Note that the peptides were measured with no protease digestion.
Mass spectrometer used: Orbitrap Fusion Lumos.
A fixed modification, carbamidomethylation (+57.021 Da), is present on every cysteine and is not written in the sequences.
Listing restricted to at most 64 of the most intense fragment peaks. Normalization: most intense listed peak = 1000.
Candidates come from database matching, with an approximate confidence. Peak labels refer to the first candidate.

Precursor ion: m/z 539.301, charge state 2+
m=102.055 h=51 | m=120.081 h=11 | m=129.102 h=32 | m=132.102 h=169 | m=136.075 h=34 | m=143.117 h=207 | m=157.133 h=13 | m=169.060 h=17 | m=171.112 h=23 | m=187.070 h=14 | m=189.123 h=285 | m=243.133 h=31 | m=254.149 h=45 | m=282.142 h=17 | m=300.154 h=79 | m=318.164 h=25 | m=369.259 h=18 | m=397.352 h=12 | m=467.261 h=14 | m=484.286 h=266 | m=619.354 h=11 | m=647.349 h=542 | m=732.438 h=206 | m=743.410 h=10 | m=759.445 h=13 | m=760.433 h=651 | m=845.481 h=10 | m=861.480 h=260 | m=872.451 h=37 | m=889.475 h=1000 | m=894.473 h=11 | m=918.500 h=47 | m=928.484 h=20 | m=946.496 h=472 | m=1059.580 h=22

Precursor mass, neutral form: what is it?
Applying (m/z − 1.00728) × 2 yields 1076.587 Da.

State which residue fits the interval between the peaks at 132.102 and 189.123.
The gap is 57.021, which matches glycine (G), residue mass 57.021.

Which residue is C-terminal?
Residue: leucine or isoleucine (L/I).

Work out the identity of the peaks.
132.102 -> y1 +I, 189.123 -> y2 +G, 318.164 -> y3 +E, 369.259 -> b3 +RLV, 484.286 -> b4 +D, 647.349 -> b5 +Y, 760.433 -> b6 +L, 889.475 -> b7 +E, 946.496 -> b8 +G, 171.112 -> y2-H2O, 300.154 -> y3-H2O, 467.261 -> b4-NH3, 743.410 -> b6-NH3, 872.451 -> b7-NH3, 928.484 -> b8-H2O, 619.354 -> a5, 732.438 -> a6, 861.480 -> a7, 918.500 -> a8, 169.060 -> int EG-H2O, 187.070 -> int EG, 243.133 -> int LE, 102.055 -> Imm-E, 136.075 -> Imm-Y

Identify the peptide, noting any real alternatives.
RLVDYLEGI
Estimated confidence: 99%
Could also be: -

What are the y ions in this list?
y1, y2 and y3.

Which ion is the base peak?
m/z 889.475 is identified as b7, representing the first 7 residues (RLVDYLE), charge 1+.